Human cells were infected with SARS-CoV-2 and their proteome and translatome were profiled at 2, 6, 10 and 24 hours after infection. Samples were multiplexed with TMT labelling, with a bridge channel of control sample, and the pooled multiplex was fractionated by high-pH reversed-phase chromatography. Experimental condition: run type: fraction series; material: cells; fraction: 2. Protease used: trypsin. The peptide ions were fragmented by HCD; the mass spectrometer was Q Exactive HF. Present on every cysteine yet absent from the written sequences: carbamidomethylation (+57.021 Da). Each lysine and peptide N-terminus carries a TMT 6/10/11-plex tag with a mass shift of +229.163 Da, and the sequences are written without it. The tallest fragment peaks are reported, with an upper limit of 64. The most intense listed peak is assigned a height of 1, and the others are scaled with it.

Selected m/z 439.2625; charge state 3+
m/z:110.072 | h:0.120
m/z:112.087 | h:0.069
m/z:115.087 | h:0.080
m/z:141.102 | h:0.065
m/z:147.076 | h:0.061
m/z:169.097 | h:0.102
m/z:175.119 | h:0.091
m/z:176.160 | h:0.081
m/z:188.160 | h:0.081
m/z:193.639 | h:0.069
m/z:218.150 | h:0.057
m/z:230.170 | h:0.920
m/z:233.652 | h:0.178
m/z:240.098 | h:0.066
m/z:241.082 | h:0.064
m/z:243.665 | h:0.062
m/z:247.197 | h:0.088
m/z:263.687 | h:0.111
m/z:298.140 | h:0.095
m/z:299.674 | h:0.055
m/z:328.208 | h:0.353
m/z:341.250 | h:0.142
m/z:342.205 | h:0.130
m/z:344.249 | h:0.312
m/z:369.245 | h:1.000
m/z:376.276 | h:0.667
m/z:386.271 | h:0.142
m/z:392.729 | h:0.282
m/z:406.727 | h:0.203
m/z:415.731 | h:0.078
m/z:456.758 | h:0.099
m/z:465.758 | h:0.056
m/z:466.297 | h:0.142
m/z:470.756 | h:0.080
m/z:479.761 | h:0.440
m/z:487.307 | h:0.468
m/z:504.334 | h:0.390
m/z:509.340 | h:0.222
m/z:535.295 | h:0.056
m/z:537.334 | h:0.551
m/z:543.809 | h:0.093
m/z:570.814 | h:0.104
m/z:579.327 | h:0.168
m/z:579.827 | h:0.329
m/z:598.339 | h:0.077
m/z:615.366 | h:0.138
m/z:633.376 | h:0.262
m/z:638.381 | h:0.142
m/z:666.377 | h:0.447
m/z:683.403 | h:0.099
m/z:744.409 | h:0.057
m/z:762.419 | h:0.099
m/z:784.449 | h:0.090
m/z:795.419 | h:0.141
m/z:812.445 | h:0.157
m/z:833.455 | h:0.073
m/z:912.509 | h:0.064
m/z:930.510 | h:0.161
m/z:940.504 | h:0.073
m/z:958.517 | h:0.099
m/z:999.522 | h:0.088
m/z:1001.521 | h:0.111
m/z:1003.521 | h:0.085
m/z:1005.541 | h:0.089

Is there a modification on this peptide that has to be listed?
Nope.

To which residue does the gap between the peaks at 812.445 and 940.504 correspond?
The residue matching the gap of 128.059 is glutamine (Q), residue mass 128.059.

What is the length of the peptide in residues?
Number of residues: 7.

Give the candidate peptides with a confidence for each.
RPAEEQK
Confidence in the match: secure, 99%

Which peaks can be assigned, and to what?
tag ion = 230.170, y1 = 376.276, b3-NH3 = 537.334, y2-NH3 = 487.307, b4-NH3 = 666.377, y2 = 504.334, y3 = 633.376, b5++ = 406.727, b2-NH3++ = 233.652, y6 = 930.510, b5 = 812.445, b1 = 386.271, b2-NH3 = 466.297, b5-NH3 = 795.419, y3-H2O = 615.366, b4++ = 342.205, internal PA = 169.097, b4 = 683.403, y4 = 762.419, internal PAE = 298.140, a5 = 784.449, b6++ = 470.756, b6 = 940.504, y5 = 833.455, Imm-R-NH3 = 112.087, b1++ = 193.639, internal PA-CO = 141.102, a6 = 912.509, y4-H2O = 744.409, y6++ = 465.758

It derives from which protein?
LIM domain only protein 7 (LMO7, Q8WWI1), residues 1372 to 1378.